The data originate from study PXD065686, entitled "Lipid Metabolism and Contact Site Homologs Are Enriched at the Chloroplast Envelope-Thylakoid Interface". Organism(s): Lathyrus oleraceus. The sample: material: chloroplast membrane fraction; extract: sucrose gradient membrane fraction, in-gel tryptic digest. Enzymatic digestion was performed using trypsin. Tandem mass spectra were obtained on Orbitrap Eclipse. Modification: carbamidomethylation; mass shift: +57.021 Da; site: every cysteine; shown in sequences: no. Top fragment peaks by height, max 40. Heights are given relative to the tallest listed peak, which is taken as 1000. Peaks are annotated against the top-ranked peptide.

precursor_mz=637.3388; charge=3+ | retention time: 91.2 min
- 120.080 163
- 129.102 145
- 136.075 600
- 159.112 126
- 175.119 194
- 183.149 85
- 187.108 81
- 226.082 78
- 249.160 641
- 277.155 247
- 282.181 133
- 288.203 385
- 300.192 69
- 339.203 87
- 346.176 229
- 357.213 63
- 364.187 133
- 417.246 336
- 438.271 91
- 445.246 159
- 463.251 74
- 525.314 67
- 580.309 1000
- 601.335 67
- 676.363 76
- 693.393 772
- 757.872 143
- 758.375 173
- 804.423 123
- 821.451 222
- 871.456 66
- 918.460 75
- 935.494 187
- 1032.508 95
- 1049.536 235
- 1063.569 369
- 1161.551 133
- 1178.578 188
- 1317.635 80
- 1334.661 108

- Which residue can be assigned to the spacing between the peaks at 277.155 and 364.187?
  That is a gap of 87.032, so it matches serine (S) (residue mass 87.032).

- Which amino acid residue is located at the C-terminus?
  Arginine [R].

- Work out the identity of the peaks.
  * 136.075 = immonium Y
* 159.112 = int(SV-CO)
* 175.119 = y1
* 187.108 = int(SV)
* 249.160 = a2
* 277.155 = b2
* 282.181 = int(LSV-H2O)
* 288.203 = y2
* 300.192 = int(LSV)
* 346.176 = b3-H2O
* 357.213 = int(SVLG)
* 364.187 = b3
* 417.246 = y3
* 445.246 = b4-H2O
* 463.251 = b4
* 580.309 = y4
* 676.363 = y5-NH3
* 693.393 = y5
* 804.423 = y6-NH3
* 821.451 = y6
* 918.460 = y7-NH3
* 935.494 = y7
* 1032.508 = y8-NH3
* 1049.536 = y8
* 1161.551 = y9-NH3
* 1178.578 = y9
* 1317.635 = y11-NH3
* 1334.661 = y11

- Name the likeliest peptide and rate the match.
  #1 YLSVLGVENNQLYELR [99%]

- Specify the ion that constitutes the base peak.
  The peak at m/z 580.309 is y4: the last 4 residues (YELR), charge 1+.